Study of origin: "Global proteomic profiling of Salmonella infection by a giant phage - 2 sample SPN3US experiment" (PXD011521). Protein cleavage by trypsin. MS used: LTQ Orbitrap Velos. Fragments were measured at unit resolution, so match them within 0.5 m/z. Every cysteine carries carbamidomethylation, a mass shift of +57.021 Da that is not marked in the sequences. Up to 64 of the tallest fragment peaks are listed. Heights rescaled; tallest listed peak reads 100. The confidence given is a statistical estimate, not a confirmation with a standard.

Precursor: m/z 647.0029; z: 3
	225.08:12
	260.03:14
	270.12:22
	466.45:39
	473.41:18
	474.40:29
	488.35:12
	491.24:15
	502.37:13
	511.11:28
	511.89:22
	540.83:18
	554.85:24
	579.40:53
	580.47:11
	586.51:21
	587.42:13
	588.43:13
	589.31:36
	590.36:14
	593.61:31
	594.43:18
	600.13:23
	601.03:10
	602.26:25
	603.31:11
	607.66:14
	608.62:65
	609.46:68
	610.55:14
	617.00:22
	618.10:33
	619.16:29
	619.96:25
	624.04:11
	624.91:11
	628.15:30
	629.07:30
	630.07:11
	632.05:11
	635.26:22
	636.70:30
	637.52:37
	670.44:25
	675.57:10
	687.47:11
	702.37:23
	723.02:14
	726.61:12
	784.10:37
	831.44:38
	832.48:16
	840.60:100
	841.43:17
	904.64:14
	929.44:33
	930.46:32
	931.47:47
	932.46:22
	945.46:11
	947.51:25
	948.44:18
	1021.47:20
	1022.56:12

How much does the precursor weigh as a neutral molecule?
Neutral mass = 3 × (m/z − 1.00728) = 1937.987 Da.

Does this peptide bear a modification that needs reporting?
None.

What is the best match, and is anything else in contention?
MQLNITGHNVEITEALR [confident]

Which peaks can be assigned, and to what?
260.03 (b2), 270.12 (y2-H2O), 488.35 (y4), 589.31 (y5), 590.36 (y5 13C), 600.13 (b5), 601.03 (b5 13C), 670.44 (y12++), 702.37 (y6), 726.61 (b13++), 784.10 (y14++), 831.44 (y7), 832.48 (y7 13C), 840.60 (y15++), 904.64 (y16++)

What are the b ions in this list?
b2, b5 and b13.

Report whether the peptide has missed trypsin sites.
Missed cleavages: none.

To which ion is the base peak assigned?
The ion at m/z 840.60 is y15++, corresponding to the last 15 residues (LNITGHNVEITEALR), charge 2+.

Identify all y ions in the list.
y4, y5, y6, y7, y12, y14, y15 and y16.